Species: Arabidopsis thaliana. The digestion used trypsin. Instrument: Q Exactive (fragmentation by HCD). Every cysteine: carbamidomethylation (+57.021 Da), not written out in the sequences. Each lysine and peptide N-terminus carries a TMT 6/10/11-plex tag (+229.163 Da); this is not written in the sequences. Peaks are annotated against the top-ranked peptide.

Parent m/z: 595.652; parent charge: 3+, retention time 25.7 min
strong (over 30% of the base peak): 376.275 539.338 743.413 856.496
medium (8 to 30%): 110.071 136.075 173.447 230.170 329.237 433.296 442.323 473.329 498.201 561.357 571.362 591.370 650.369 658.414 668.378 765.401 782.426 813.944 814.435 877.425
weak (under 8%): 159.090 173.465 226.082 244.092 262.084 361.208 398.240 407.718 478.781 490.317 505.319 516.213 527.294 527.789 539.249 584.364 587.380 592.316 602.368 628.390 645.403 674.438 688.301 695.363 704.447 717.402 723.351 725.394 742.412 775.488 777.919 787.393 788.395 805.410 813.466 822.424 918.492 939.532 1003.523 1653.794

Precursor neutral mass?
Result 1783.934 Da; calc: (m/z − 1.00728) × 3.

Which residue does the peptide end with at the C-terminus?
K (lysine).

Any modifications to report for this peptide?
Yes. Modification entry: oxidation on M7.

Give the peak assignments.
y1 +K 376.275
y2 +Y 539.338
y3 +E 668.378
y4 +N 782.426
b1 +V 329.237
b2 +L 442.323
b3 +E 571.362
b4 +G 628.390
b5 +D 743.413
b6 +L 856.496
b7 +M[+15.9949] 1003.523
y3-H2O 650.369
y4-NH3 765.401
b5-H2O 725.394
b7-CH4SO 939.532
int NE-H2O 226.082
int NE 244.092
int M[+15.9949]N 262.084
Y immonium 136.075
whole tag 230.170

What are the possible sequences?
VLEGDLM[+15.9949]NEYK [99%]

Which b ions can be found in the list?
b1, b2, b3, b4, b5, b6 and b7.